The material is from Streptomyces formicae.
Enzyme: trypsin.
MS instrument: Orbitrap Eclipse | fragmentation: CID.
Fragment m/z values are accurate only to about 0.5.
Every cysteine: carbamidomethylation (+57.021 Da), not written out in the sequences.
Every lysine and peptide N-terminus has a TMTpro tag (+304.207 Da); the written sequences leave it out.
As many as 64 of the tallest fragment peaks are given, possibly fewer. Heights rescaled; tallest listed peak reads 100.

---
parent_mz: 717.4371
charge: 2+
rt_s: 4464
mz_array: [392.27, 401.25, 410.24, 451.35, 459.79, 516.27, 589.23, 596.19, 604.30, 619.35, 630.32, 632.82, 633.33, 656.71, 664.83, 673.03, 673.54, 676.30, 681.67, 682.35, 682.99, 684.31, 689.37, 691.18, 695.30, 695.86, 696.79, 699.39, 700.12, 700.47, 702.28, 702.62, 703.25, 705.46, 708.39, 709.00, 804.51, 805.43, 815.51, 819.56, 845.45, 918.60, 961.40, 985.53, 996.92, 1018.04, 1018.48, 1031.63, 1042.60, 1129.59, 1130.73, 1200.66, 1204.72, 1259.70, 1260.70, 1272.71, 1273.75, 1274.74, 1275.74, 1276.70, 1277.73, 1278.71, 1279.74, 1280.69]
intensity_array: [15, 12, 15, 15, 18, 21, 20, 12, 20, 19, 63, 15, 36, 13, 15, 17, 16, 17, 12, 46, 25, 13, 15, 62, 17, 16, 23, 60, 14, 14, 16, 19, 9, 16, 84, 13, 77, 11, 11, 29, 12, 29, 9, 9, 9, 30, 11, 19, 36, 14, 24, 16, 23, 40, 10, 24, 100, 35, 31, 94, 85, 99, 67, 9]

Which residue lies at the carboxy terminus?
R = arginine.

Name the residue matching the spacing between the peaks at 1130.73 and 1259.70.
Observed difference: 128.97. Matching residue: glutamate (E). Residue mass: 129.04.

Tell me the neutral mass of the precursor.
1432.860 Da, where the mass equals 2 times (m/z − 1.00728).

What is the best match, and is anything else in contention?
SGGLTVVLVER
ID confidence: very strong, 99%
Other contenders: nothing close

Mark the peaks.
392.27: b1; 516.27: y4; 619.35: b4; 708.39: prec-H2O^2; 815.51: y7; 819.56: b6; 918.60: b7; 985.53: y9; 1031.63: b8; 1042.60: y10; 1130.73: b9; 1259.70: b10; 1260.70: b10+i

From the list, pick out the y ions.
y4, y7, y9 and y10.

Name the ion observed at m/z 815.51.
m/z 815.51, ion y7, the last 7 residues (TVVLVER), charge 1+.

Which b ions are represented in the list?
b1, b4, b6, b7, b8, b9 and b10.

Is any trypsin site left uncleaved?
None were missed.